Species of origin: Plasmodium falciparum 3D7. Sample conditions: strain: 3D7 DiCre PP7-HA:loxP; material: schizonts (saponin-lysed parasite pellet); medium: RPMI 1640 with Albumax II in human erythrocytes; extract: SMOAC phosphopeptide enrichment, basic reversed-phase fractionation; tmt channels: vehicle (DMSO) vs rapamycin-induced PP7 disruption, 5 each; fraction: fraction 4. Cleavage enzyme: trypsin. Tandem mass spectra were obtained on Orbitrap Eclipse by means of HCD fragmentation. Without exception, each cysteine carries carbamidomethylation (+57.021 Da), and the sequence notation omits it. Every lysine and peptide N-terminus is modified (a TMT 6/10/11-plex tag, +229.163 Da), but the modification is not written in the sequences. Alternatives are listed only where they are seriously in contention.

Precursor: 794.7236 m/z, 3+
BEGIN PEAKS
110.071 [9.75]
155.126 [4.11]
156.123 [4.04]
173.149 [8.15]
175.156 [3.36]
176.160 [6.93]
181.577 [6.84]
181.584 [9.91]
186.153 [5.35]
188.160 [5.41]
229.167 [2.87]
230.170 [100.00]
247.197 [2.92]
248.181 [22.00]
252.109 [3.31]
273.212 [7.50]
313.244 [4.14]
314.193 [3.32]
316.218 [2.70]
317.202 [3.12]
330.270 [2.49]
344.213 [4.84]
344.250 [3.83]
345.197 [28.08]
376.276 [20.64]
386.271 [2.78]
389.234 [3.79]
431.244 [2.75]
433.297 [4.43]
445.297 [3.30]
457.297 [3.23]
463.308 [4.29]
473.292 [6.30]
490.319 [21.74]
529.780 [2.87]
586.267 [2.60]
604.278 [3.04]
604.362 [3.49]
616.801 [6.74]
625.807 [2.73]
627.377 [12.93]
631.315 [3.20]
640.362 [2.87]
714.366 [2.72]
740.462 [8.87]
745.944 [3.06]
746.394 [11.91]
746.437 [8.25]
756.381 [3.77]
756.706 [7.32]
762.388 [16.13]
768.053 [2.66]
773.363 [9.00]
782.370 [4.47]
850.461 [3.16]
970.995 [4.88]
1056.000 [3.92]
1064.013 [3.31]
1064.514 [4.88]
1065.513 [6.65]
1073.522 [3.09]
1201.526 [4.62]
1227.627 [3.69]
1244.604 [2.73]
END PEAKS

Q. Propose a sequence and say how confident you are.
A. NGS(ph)DKDSGNNDIHNK 90% or NGSDKDS(ph)GNNDIHNK 5%
The site of the modification is ambiguous.

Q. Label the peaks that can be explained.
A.
tag ion	230.170
y2	490.319
y1	376.276
y3	627.377
immonium H	110.071
y4	740.462
y2-NH3	473.292
y14-H3PO4 2+	970.995
b1	344.213
y9	1227.627
y3 2+	314.193
y11 2+	850.461
a1	316.218

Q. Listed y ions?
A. y1, y2, y3, y4, y9 and y11.

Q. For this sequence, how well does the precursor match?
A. The m/z should be 794.7266 in theory, so the error is -3.8 ppm.

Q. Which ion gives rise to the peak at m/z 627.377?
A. It is y3 at m/z 627.377: the last 3 residues (HNK), charge 1+.